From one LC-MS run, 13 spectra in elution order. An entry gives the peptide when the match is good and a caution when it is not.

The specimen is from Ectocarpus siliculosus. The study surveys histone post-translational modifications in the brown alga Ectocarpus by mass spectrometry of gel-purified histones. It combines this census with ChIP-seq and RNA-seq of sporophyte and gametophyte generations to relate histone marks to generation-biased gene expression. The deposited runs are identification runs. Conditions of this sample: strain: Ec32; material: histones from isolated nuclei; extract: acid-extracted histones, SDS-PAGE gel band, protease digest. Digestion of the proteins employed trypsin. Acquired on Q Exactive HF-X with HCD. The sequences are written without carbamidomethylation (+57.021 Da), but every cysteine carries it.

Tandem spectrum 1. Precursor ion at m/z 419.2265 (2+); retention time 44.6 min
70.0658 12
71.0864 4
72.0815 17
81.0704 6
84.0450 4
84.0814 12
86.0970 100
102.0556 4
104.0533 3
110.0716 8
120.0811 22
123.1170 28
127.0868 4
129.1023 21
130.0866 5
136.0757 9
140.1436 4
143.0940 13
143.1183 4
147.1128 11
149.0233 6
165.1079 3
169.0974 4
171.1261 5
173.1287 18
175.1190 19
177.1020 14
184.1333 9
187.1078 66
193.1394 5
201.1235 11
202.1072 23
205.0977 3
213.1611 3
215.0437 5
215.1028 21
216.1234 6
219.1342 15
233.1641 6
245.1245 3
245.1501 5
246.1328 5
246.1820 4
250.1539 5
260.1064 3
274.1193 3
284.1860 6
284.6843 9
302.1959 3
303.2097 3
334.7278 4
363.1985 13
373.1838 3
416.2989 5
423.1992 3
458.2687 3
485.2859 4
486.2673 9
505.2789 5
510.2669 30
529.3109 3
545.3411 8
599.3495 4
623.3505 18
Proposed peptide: DVIFTSR, probability 60% / something else, probability 40%
What each peak is:
70.0658 12 unknown
71.0864 4 unknown
72.0815 17 imm V
81.0704 6 unknown
84.0450 4 unknown
84.0814 12 unknown
86.0970 100 imm L/I
102.0556 4 unknown
104.0533 3 unknown
110.0716 8 unknown
120.0811 22 imm F
123.1170 28 unknown
127.0868 4 unknown
129.1023 21 unknown
130.0866 5 unknown
136.0757 9 unknown
140.1436 4 unknown
143.0940 13 unknown
143.1183 4 unknown
147.1128 11 unknown
149.0233 6 unknown
165.1079 3 unknown
169.0974 4 unknown
171.1261 5 unknown
173.1287 18 unknown
175.1190 19 y(1)
177.1020 14 unknown
184.1333 9 unknown
187.1078 66 a(2)
193.1394 5 unknown
201.1235 11 unknown
202.1072 23 unknown
205.0977 3 unknown
213.1611 3 internal-VI
215.0437 5 unknown
215.1028 21 b(2)
216.1234 6 unknown
219.1342 15 unknown
233.1641 6 unknown
245.1245 3 y(2)-NH3
245.1501 5 unknown
246.1328 5 unknown
246.1820 4 unknown
250.1539 5 unknown
260.1064 3 unknown
274.1193 3 unknown
284.1860 6 unknown
284.6843 9 unknown
302.1959 3 unknown
303.2097 3 unknown
334.7278 4 unknown
363.1985 13 y(3)
373.1838 3 unknown
416.2989 5 unknown
423.1992 3 unknown
458.2687 3 unknown
485.2859 4 unknown
486.2673 9 unknown
505.2789 5 unknown
510.2669 30 y(4)
529.3109 3 unknown
545.3411 8 unknown
599.3495 4 unknown
623.3505 18 y(5)
Looks chimeric with: RDTLLLELKR, charge 3, m/z 419.59; its peaks: 373.1838 = b(3), 416.2989 = y(3), 486.2673 = b(4), 545.3411 = y(4), 599.3495 = b(5)

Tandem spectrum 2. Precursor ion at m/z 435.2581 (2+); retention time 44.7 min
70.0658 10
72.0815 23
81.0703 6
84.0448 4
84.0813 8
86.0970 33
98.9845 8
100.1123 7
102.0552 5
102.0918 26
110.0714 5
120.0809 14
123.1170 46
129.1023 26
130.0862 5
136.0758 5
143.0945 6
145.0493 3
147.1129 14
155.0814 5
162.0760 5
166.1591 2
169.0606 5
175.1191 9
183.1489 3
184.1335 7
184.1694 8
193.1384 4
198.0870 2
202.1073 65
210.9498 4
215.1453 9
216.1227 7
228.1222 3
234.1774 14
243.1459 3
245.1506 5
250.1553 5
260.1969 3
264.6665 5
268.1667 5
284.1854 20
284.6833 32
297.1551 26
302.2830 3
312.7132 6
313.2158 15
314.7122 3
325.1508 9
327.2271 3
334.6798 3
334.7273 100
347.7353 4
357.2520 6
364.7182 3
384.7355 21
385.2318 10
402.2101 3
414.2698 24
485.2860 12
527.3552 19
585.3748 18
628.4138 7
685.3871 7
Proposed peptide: EGGVLGPLK, probability 95%
PTMs: none; Theoretical neutral mass: 868.5018 Da; Error: -0.2 ppm; Cleavages seen: 5 of 8; Protein: Uncharacterized protein (Esi_0008_0242, D7G778); Position in protein: 128-136
What each peak is:
70.0658 10 imm P
72.0815 23 imm V
81.0703 6 unknown
84.0448 4 imm E-H2O
84.0813 8 imm K-NH3
86.0970 33 imm L/I
98.9845 8 unknown
100.1123 7 unknown
102.0552 5 a(1)
102.0918 26 unknown
110.0714 5 unknown
120.0809 14 unknown
123.1170 46 unknown
129.1023 26 y(1)-H2O
130.0862 5 y(1)-NH3
136.0758 5 unknown
143.0945 6 unknown
145.0493 3 unknown
147.1129 14 y(1)
155.0814 5 unknown
162.0760 5 unknown
166.1591 2 unknown
169.0606 5 b(2)-H2O
175.1191 9 unknown
183.1489 3 unknown
184.1335 7 unknown
184.1694 8 unknown
193.1384 4 unknown
198.0870 2 unknown
202.1073 65 unknown
210.9498 4 unknown
215.1453 9 unknown
216.1227 7 unknown
228.1222 3 unknown
234.1774 14 unknown
243.1459 3 unknown
245.1506 5 unknown
250.1553 5 unknown
260.1969 3 y(2)
264.6665 5 unknown
268.1667 5 unknown
284.1854 20 unknown
284.6833 32 unknown
297.1551 26 unknown
302.2830 3 unknown
312.7132 6 unknown
313.2158 15 unknown
314.7122 3 unknown
325.1508 9 b(4)-H2O
327.2271 3 unknown
334.6798 3 unknown
334.7273 100 unknown
347.7353 4 unknown
357.2520 6 y(3)
364.7182 3 unknown
384.7355 21 unknown
385.2318 10 unknown
402.2101 3 unknown
414.2698 24 y(4)
485.2860 12 unknown
527.3552 19 y(5)
585.3748 18 unknown
628.4138 7 unknown
685.3871 7 unknown

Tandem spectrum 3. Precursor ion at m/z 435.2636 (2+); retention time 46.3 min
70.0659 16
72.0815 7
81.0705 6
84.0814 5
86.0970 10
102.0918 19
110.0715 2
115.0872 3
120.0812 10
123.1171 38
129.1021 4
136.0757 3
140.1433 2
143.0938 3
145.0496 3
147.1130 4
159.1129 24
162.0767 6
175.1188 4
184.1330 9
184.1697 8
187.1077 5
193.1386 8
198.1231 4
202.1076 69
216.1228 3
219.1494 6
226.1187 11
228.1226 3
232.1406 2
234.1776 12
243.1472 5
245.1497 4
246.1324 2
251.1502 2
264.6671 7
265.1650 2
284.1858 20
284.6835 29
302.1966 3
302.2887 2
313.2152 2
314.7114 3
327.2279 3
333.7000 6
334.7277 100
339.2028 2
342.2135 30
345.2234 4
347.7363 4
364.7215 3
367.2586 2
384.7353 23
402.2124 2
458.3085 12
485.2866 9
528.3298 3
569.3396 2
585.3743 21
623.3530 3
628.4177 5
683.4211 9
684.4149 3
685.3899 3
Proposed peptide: SVPQLLGR, probability 70% / something else, probability 30%
What each peak is:
70.0659 16 imm P
72.0815 7 imm V
81.0705 6 unknown
84.0814 5 unknown
86.0970 10 imm L/I
102.0918 19 unknown
110.0715 2 unknown
115.0872 3 unknown
120.0812 10 unknown
123.1171 38 unknown
129.1021 4 unknown
136.0757 3 unknown
140.1433 2 unknown
143.0938 3 unknown
145.0496 3 unknown
147.1130 4 unknown
159.1129 24 a(2)
162.0767 6 unknown
175.1188 4 y(1)
184.1330 9 unknown
184.1697 8 unknown
187.1077 5 b(2)
193.1386 8 unknown
198.1231 4 unknown
202.1076 69 unknown
216.1228 3 unknown
219.1494 6 unknown
226.1187 11 unknown
228.1226 3 unknown
232.1406 2 y(2)
234.1776 12 unknown
243.1472 5 unknown
245.1497 4 unknown
246.1324 2 unknown
251.1502 2 unknown
264.6671 7 unknown
265.1650 2 unknown
284.1858 20 unknown
284.6835 29 unknown
302.1966 3 unknown
302.2887 2 unknown
313.2152 2 unknown
314.7114 3 unknown
327.2279 3 unknown
333.7000 6 y(6)-NH3++
334.7277 100 unknown
339.2028 2 internal-PQL
342.2135 30 y(6)++
345.2234 4 y(3)
347.7363 4 unknown
364.7215 3 unknown
367.2586 2 unknown
384.7353 23 unknown
402.2124 2 unknown
458.3085 12 y(4)
485.2866 9 unknown
528.3298 3 unknown
569.3396 2 y(5)-NH3
585.3743 21 unknown
623.3530 3 unknown
628.4177 5 unknown
683.4211 9 y(6)
684.4149 3 unknown
685.3899 3 unknown

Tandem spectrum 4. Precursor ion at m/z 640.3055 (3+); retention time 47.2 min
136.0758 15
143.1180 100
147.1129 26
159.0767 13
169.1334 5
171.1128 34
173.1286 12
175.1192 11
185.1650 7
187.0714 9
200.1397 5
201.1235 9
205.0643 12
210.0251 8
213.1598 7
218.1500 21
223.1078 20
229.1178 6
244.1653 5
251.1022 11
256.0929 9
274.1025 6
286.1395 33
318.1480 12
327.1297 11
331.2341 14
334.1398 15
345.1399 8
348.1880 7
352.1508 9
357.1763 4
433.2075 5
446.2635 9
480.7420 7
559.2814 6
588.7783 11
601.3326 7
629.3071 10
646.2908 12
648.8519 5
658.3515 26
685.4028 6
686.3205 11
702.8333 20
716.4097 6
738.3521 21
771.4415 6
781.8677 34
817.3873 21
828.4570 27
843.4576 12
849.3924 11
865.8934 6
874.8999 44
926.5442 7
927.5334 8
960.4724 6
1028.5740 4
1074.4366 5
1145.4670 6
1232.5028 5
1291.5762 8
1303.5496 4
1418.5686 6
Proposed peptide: no reliable match

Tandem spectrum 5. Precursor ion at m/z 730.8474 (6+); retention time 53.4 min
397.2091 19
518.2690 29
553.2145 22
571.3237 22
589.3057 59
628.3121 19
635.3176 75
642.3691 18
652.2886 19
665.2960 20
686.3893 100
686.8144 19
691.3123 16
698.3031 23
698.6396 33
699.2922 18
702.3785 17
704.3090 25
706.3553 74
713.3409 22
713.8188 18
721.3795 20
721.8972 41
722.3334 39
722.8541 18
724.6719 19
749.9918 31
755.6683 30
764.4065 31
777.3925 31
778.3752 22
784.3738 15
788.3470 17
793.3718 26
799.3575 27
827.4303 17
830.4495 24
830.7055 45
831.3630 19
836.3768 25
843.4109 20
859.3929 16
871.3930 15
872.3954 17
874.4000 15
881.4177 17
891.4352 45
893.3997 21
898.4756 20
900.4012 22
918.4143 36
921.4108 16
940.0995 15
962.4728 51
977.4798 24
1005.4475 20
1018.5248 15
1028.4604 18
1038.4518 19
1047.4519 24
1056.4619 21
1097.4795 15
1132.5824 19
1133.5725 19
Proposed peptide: no peptide assigned

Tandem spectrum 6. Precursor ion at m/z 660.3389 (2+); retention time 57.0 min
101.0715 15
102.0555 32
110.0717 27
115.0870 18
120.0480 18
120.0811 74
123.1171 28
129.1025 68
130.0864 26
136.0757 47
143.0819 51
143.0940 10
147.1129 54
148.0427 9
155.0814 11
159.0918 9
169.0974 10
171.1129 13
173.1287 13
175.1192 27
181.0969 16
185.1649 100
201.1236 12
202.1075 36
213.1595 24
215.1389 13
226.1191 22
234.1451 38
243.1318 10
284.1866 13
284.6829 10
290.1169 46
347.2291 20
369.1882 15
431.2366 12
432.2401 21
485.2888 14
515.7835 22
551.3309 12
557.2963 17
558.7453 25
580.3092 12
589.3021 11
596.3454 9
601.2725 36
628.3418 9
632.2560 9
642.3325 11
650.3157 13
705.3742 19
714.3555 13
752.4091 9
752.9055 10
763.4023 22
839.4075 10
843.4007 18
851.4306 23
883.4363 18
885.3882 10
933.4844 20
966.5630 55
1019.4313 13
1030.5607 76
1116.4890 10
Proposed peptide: no reliable match

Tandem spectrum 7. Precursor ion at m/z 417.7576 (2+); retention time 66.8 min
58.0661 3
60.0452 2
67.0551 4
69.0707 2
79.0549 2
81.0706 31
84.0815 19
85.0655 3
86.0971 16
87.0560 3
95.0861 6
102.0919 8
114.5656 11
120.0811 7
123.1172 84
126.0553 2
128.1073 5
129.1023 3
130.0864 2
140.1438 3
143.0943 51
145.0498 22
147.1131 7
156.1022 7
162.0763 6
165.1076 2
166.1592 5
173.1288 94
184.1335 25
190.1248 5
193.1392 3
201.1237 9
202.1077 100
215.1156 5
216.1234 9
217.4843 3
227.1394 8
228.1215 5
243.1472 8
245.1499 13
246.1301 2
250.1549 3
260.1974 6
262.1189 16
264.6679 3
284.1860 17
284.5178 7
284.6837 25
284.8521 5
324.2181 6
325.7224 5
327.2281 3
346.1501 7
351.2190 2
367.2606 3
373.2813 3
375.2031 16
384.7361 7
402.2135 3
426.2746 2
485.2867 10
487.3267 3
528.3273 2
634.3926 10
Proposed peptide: SIFNLIK, probability 80% / something else, probability 20%
What each peak is:
58.0661 3 unknown
60.0452 2 a(1)
67.0551 4 unknown
69.0707 2 unknown
79.0549 2 unknown
81.0706 31 unknown
84.0815 19 imm K-NH3
85.0655 3 unknown
86.0971 16 imm L/I
87.0560 3 imm N
95.0861 6 unknown
102.0919 8 unknown
114.5656 11 unknown
120.0811 7 imm F
123.1172 84 unknown
126.0553 2 unknown
128.1073 5 unknown
129.1023 3 y(1)-H2O
130.0864 2 y(1)-NH3
140.1438 3 unknown
143.0943 51 unknown
145.0498 22 unknown
147.1131 7 y(1)
156.1022 7 unknown
162.0763 6 unknown
165.1076 2 unknown
166.1592 5 unknown
173.1288 94 a(2)
184.1335 25 unknown
190.1248 5 unknown
193.1392 3 unknown
201.1237 9 b(2)
202.1077 100 unknown
215.1156 5 unknown
216.1234 9 unknown
217.4843 3 unknown
227.1394 8 unknown
228.1215 5 unknown
243.1472 8 unknown
245.1499 13 unknown
246.1301 2 unknown
250.1549 3 unknown
260.1974 6 y(2)
262.1189 16 unknown
264.6679 3 unknown
284.1860 17 unknown
284.5178 7 unknown
284.6837 25 unknown
284.8521 5 unknown
324.2181 6 unknown
325.7224 5 unknown
327.2281 3 unknown
346.1501 7 unknown
351.2190 2 unknown
367.2606 3 unknown
373.2813 3 y(3)
375.2031 16 internal-IFN
384.7361 7 unknown
402.2135 3 unknown
426.2746 2 unknown
485.2867 10 unknown
487.3267 3 y(4)
528.3273 2 unknown
634.3926 10 y(5)

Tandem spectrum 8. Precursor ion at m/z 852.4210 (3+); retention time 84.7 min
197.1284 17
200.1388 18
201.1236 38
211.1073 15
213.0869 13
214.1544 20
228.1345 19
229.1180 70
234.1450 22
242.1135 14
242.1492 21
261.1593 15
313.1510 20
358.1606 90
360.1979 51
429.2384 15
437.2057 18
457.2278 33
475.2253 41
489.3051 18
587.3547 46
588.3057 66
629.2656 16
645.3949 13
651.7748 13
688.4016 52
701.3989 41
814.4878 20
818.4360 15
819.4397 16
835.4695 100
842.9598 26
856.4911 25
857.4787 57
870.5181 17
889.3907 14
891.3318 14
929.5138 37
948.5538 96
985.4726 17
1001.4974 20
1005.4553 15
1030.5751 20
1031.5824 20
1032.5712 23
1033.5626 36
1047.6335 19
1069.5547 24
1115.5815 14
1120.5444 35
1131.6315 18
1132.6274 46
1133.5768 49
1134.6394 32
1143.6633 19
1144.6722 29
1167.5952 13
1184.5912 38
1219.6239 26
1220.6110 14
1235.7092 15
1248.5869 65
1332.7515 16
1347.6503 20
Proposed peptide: SATAQDDVTGDGTTTSVLFTGELLR, probability 90%
PTMs: none; Theoretical neutral mass: 2554.2399 Da; Error: +0.5 ppm; Cleavages seen: 8 of 24; Protein: Uncharacterized protein (Esi_0220_0042, D8LIP0); Position in protein: 81-105
What each peak is:
197.1284 17 unknown
200.1388 18 unknown
201.1236 38 unknown
211.1073 15 unknown
213.0869 13 unknown
214.1544 20 unknown
228.1345 19 unknown
229.1180 70 unknown
234.1450 22 unknown
242.1135 14 b(3)-H2O
242.1492 21 unknown
261.1593 15 unknown
313.1510 20 b(4)-H2O
358.1606 90 unknown
360.1979 51 unknown
429.2384 15 unknown
437.2057 18 unknown
457.2278 33 unknown
475.2253 41 unknown
489.3051 18 unknown
587.3547 46 y(5)
588.3057 66 unknown
629.2656 16 unknown
645.3949 13 unknown
651.7748 13 unknown
688.4016 52 y(6)
701.3989 41 unknown
814.4878 20 unknown
818.4360 15 y(7)-NH3
819.4397 16 unknown
835.4695 100 y(7)
842.9598 26 unknown
856.4911 25 unknown
857.4787 57 unknown
870.5181 17 unknown
889.3907 14 b(9)
891.3318 14 unknown
929.5138 37 unknown
948.5538 96 y(8)
985.4726 17 unknown
1001.4974 20 unknown
1005.4553 15 unknown
1030.5751 20 unknown
1031.5824 20 unknown
1032.5712 23 unknown
1033.5626 36 unknown
1047.6335 19 y(9)
1069.5547 24 unknown
1115.5815 14 unknown
1120.5444 35 unknown
1131.6315 18 unknown
1132.6274 46 unknown
1133.5768 49 unknown
1134.6394 32 y(10)
1143.6633 19 unknown
1144.6722 29 unknown
1167.5952 13 unknown
1184.5912 38 unknown
1219.6239 26 unknown
1220.6110 14 unknown
1235.7092 15 y(11)
1248.5869 65 unknown
1332.7515 16 unknown
1347.6503 20 unknown

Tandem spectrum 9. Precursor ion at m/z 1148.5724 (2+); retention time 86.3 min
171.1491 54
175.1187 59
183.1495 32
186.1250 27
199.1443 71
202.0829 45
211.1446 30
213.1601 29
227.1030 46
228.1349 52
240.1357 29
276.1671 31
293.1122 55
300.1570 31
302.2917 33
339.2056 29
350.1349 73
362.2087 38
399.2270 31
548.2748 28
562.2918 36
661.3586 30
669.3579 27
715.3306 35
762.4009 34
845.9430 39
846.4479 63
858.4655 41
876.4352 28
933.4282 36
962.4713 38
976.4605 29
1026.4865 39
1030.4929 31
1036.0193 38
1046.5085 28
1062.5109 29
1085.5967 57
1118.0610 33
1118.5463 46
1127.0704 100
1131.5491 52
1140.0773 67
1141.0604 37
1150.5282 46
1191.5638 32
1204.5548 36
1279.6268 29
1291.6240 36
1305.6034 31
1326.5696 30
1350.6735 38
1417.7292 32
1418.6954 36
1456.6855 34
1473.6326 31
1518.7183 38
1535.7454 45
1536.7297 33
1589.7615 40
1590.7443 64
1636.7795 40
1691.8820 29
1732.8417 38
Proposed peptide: unidentified

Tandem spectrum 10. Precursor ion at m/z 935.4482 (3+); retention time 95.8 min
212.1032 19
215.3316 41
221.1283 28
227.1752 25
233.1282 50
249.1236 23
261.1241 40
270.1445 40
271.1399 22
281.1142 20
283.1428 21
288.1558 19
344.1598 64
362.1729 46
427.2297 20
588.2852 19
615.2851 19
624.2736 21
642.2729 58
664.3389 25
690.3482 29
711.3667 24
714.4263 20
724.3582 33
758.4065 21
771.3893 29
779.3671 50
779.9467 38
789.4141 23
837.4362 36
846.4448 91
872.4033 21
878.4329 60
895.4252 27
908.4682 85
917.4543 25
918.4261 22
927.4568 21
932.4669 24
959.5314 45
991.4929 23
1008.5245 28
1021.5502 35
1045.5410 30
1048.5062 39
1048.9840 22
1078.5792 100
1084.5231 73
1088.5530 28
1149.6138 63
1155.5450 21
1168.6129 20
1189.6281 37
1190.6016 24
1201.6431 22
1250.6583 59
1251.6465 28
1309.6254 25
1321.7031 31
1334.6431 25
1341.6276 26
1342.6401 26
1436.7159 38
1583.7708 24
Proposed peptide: GDTQAAASAVEQEEDLTELGVDTLWR, probability 90%
PTMs: none; Theoretical neutral mass: 2803.3148 Da; Error: +2.8 ppm; Cleavages seen: 8 of 25; Protein: USP domain-containing protein (Esi_0206_0060, D8LIA1); Position in protein: 407-432
What each peak is:
212.1032 19 unknown
215.3316 41 unknown
221.1283 28 unknown
227.1752 25 unknown
233.1282 50 unknown
249.1236 23 unknown
261.1241 40 unknown
270.1445 40 unknown
271.1399 22 unknown
281.1142 20 unknown
283.1428 21 unknown
288.1558 19 unknown
344.1598 64 unknown
362.1729 46 unknown
427.2297 20 unknown
588.2852 19 unknown
615.2851 19 b(7)
624.2736 21 unknown
642.2729 58 unknown
664.3389 25 unknown
690.3482 29 y(5)
711.3667 24 unknown
714.4263 20 unknown
724.3582 33 unknown
758.4065 21 unknown
771.3893 29 unknown
779.3671 50 unknown
779.9467 38 unknown
789.4141 23 y(6)
837.4362 36 unknown
846.4448 91 y(7)
872.4033 21 b(10)
878.4329 60 unknown
895.4252 27 unknown
908.4682 85 unknown
917.4543 25 unknown
918.4261 22 unknown
927.4568 21 unknown
932.4669 24 unknown
959.5314 45 y(8)
991.4929 23 unknown
1008.5245 28 unknown
1021.5502 35 unknown
1045.5410 30 unknown
1048.5062 39 unknown
1048.9840 22 unknown
1078.5792 100 unknown
1084.5231 73 unknown
1088.5530 28 y(9)
1149.6138 63 unknown
1155.5450 21 unknown
1168.6129 20 unknown
1189.6281 37 y(10)
1190.6016 24 unknown
1201.6431 22 unknown
1250.6583 59 unknown
1251.6465 28 unknown
1309.6254 25 unknown
1321.7031 31 unknown
1334.6431 25 unknown
1341.6276 26 unknown
1342.6401 26 unknown
1436.7159 38 unknown
1583.7708 24 unknown
Looks chimeric with: SSIFDATAGIALTDDFVK, charge 2, m/z 935.98; its peaks: 288.1558 = b(3), 837.4362 = y(7), 908.4682 = y(8), 1021.5502 = y(9), 1078.5792 = y(10), 1149.6138 = y(11), 1250.6583 = y(12), 1436.7159 = y(14)

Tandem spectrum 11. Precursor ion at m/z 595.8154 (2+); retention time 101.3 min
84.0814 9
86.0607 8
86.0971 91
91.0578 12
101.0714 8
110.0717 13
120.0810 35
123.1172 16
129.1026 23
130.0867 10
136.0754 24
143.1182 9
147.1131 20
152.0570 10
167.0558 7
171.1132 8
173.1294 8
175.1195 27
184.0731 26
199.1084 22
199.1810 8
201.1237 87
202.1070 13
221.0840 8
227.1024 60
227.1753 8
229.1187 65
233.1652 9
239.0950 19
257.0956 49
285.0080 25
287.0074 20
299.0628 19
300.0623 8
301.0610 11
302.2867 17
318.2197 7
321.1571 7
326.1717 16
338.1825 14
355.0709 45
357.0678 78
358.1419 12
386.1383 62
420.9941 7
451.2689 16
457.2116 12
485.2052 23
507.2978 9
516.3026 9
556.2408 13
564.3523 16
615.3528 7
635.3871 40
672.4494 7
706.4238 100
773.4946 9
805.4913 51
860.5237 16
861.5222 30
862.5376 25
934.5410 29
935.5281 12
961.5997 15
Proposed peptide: none found

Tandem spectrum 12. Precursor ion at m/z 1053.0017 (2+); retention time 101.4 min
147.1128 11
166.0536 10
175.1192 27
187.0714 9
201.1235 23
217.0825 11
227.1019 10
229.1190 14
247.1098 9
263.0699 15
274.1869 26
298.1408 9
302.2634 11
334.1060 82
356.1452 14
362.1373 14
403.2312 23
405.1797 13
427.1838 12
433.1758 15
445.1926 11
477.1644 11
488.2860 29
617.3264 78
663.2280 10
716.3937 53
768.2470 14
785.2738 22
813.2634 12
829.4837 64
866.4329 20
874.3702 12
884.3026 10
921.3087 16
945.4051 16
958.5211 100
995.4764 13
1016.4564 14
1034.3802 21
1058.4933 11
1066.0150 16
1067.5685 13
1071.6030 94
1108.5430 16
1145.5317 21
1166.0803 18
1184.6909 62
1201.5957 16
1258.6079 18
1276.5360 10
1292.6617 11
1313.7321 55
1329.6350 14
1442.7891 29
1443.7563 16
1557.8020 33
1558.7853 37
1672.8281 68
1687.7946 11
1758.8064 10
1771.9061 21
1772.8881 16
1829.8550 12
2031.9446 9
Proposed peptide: not identified

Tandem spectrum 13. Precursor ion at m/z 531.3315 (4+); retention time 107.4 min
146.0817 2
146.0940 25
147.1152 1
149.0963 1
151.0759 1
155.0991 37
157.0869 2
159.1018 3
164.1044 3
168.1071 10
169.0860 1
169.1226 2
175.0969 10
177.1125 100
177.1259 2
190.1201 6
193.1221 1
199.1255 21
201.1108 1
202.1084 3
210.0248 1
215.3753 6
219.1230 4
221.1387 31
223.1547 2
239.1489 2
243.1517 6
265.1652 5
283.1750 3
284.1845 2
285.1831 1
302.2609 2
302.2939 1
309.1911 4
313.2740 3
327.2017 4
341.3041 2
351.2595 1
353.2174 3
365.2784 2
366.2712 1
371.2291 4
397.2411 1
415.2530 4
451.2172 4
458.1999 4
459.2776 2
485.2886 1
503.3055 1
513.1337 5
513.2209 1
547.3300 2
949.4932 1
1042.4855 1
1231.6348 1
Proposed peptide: none found